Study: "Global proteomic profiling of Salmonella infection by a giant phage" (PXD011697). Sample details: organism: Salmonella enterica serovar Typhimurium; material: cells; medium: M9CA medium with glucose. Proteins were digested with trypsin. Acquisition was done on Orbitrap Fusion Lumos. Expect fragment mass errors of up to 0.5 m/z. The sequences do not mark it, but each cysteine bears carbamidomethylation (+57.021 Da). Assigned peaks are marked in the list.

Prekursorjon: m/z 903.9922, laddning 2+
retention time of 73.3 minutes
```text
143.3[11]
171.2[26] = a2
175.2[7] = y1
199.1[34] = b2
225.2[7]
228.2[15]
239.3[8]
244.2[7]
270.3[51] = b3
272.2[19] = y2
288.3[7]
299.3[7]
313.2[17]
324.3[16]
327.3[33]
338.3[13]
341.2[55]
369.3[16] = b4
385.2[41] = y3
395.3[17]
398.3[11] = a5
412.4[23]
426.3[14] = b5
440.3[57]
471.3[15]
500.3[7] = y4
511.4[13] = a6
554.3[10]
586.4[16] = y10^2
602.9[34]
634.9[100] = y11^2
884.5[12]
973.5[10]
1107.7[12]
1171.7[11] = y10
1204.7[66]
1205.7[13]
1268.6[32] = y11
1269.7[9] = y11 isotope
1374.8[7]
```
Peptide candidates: {"VVAVGLPPEAM[Oxidation]NLDIPR": 0.99}
Mods: oxidation on M11 | Formula: C80H135N21O24S | Calculated mass: 1805.9710 Da | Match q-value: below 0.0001 | Measured neutral mass: 1805.970 Da | Residues the ladder does not order: P8-L13